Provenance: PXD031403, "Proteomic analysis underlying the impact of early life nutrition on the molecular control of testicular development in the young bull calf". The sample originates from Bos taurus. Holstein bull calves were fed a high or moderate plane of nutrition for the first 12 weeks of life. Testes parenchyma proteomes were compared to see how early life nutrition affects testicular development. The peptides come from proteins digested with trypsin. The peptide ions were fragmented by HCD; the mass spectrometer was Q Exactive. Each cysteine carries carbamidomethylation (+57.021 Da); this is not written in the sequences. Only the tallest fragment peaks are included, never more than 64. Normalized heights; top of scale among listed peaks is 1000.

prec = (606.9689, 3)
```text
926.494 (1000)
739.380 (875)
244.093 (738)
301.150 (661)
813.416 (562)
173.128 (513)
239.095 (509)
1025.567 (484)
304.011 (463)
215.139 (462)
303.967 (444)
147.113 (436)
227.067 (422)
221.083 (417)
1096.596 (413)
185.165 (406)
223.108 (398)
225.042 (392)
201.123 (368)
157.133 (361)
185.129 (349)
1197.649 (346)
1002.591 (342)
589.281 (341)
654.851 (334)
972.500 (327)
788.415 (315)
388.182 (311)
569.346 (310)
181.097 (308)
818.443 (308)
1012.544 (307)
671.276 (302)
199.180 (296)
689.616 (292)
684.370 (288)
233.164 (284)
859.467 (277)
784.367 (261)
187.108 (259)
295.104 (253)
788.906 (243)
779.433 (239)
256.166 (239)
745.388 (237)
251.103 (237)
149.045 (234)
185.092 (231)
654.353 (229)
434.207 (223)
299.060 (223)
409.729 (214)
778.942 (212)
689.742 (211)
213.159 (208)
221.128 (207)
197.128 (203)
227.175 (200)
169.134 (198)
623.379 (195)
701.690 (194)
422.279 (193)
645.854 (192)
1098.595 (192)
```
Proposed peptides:
1) DQSYQTAVLEDFFKK - secure
Elemental formula: C83H123N19O27
Precursor mass error: +0.7 ppm
Share of listed intensity explained: 31%
Protein: peptidylprolyl isomerase (FKBP7, F6RD06)
Residues: 186-200
Protein's organism: Bos taurus
Peak assignments: 147.11 y1, 422.28 y3, 569.35 y4, 684.37 y5, 813.42 y6, 926.49 y7, 1025.57 y8, 1096.60 y9, 1197.65 y10, 788.42 y13^2, 244.09 b2, 654.35 y11-H2O^2, 654.85 y11-NH3^2, 227.07 b2-NH3, 301.15 internal QTA